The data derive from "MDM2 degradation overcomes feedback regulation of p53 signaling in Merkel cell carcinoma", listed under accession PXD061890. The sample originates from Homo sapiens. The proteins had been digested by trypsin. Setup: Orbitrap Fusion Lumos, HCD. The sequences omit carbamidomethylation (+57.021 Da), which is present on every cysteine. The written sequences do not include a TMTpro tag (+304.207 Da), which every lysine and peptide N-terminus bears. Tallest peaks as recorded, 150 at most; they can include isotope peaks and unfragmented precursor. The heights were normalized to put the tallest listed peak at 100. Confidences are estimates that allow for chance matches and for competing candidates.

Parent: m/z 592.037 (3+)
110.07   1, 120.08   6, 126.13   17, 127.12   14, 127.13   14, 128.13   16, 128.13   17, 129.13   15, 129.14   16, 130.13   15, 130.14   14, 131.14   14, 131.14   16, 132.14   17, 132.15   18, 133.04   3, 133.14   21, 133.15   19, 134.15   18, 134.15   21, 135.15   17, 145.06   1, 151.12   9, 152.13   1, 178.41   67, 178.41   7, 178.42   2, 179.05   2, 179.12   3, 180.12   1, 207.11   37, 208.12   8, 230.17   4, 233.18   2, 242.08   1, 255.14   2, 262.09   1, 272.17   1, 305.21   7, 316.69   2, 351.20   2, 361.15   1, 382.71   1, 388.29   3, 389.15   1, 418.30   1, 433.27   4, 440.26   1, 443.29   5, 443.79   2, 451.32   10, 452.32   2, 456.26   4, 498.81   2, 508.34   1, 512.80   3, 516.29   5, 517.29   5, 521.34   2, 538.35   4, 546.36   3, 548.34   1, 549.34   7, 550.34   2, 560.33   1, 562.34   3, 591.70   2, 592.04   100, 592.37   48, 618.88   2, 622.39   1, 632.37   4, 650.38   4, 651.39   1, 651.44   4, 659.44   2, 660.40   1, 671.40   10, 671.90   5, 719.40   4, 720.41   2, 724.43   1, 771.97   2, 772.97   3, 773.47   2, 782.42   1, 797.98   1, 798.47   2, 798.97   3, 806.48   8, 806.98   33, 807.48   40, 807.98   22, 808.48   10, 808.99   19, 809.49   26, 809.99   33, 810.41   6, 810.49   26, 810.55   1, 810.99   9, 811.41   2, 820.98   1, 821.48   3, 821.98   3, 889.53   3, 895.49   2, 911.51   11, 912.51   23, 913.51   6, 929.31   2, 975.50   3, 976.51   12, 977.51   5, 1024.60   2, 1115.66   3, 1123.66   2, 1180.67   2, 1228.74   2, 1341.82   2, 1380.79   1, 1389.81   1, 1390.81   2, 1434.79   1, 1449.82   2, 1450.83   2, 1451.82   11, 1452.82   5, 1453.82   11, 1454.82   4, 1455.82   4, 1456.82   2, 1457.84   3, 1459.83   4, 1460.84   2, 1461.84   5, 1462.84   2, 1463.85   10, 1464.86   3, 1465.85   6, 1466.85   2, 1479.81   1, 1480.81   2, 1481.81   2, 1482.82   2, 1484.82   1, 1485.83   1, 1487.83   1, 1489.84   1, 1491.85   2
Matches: {"QLITELVISK, carrying a sodium ion in place of a proton (+21.982 Da) at an undetermined site": 0.40}
Peak annotations:
  126.13 reporter
  127.12 reporter
  127.13 reporter
  128.13 reporter
  128.13 reporter
  129.13 reporter
  129.14 reporter
  130.13 reporter
  130.14 reporter
  131.14 reporter
  131.14 reporter
  132.14 reporter
  132.15 reporter
  133.14 reporter
  133.15 reporter
  134.15 reporter
  134.15 reporter
  135.15 reporter
  305.21 whole tag
  433.27 b1
  451.32 y1
  452.32 y1 isotope
  498.81 y6-H2O 2+
  538.35 y2
  546.36 b2
  592.04 p 3+
  592.37 p 3+ isotope
  651.44 y3
  659.44 b3
  911.51 b5
  1024.60 b6
  1115.66 y7
  1123.66 b7
  1228.74 y8
  1341.82 y9